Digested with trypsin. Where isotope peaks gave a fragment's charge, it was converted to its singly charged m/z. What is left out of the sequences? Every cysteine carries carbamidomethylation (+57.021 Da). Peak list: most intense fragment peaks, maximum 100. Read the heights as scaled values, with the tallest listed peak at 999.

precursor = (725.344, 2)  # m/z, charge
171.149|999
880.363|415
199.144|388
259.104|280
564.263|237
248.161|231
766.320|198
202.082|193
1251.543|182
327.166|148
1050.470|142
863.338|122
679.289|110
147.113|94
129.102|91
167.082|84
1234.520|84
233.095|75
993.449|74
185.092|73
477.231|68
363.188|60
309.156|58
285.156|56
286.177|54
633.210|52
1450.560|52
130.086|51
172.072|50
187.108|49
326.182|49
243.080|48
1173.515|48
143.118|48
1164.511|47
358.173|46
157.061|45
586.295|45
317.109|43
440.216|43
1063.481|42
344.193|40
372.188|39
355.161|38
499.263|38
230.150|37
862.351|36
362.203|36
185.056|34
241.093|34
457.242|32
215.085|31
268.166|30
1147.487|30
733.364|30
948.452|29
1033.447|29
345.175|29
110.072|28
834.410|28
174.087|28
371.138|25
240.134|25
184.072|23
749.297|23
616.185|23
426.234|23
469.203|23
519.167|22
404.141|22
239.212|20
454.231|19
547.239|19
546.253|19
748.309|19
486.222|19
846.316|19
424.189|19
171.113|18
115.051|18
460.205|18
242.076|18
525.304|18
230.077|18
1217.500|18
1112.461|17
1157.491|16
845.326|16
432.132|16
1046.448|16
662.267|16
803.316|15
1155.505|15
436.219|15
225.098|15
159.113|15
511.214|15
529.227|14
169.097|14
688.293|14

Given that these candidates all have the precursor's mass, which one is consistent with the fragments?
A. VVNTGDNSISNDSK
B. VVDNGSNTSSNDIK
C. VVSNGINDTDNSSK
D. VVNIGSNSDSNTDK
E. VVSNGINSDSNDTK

Option: E; peptide: VVSNGINSDSNDTK. Tally of matched b and y ions: 3 for A, 3 for B, 10 for C, 9 for D and 15 for E.

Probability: 99%
Labelled peaks:
129.102  y1-H2O
130.086  y1-NH3
143.118  internal GI-CO
147.113  y1
159.113  internal VS-CO
169.097  internal VS-H2O
171.113  internal GI
171.149  a2
172.072  internal NG
174.087  internal SN-CO
184.072  internal SN-H2O
187.108  internal VS
199.144  b2
202.082  internal SN
230.077  internal ND
230.150  y2-H2O
241.093  internal SNG-H2O
248.161  y2
259.104  internal SNG
268.166  b3-H2O
285.156  internal NGI
286.177  b3
317.109  internal NSD
345.175  y3-H2O
358.173  internal VSNG
363.188  y3
372.188  internal SNGI
404.141  internal NSDS
440.216  b5-NH3
457.242  b5
460.205  y4-NH3
477.231  y4
546.253  y5-H2O
547.239  y5-NH3
564.263  y5
662.267  y6-NH3
679.289  y6
748.309  y7-H2O
749.297  y7-NH3
766.320  y7
862.351  y8-H2O
863.338  y8-NH3
880.363  y8
993.449  y9
1033.447  y10-NH3
1050.470  y10
1147.487  y11-NH3
1164.511  y11
1234.520  y12-NH3
1251.543  y12